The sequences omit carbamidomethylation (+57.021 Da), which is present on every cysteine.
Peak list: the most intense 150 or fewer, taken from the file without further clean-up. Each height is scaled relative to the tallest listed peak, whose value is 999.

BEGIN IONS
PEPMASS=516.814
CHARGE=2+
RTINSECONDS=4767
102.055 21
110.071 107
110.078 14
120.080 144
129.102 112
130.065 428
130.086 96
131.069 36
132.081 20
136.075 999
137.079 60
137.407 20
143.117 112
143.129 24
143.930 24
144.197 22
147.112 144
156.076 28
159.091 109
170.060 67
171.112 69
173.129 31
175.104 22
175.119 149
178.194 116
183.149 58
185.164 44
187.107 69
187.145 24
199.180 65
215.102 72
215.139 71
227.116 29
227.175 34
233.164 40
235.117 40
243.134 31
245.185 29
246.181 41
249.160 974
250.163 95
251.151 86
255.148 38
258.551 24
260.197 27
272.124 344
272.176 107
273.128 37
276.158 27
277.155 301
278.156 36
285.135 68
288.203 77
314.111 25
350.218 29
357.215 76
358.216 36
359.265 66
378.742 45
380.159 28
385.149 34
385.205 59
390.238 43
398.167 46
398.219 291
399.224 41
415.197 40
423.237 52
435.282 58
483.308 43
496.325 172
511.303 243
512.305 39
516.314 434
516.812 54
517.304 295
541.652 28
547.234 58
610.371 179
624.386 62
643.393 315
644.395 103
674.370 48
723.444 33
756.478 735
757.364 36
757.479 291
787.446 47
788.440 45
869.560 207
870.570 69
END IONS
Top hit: YLLFHLVK (confidence 0.99)
PTMs: none | Theoretical neutral mass: 1031.6168 Da | Bonds covered: 7 of 7 | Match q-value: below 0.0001 | Source protein: NADH dehydrogenase [ubiquinone] 1 alpha subcomplex subunit 9, mitochondrial (NDUFA9, Q16795) | Residues: 271-278 | Protein's organism: Homo sapiens | Order not fixed by the main ion series: none
Interpreted peaks: imm H 110.071, imm F 120.080, y1-H2O+ 129.102, y1-NH3+ 130.086, imm Y 136.075, imm Y isotope 137.079, y1+ 147.112, int(LL-CO) 199.180, int(LL) 227.175, y2+ 246.181, a2+ 249.160, a2+ isotope 250.163, int(HL) 251.151, b2+ 277.155, b2+ isotope 278.156, int(FH) 285.135, int(HLV) 350.218, y3+ 359.265, y6++ 378.742, b3+ 390.238, int(LFH) 398.219, int(LFH) isotope 399.224, y7++ 435.282, y4+ 496.325, int(LLFH) 511.303, int(LLFH) isotope 512.305, p++ 516.812, y5+ 643.393, y5+ isotope 644.395, b5+ 674.370, y6+ 756.478, y6+ isotope 757.479, b6+ 787.446, y7+ 869.560, y7+ isotope 870.570

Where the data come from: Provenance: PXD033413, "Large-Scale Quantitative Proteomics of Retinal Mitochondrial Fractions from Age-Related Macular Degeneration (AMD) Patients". Source species: Homo sapiens. Conditions of this sample: material: retinal pigment epithelium, organelle-enriched fraction; clinical group: no AMD (Minnesota Grading System stage 1). Protein cleavage by trypsin. The measurements were made on Orbitrap Fusion Lumos.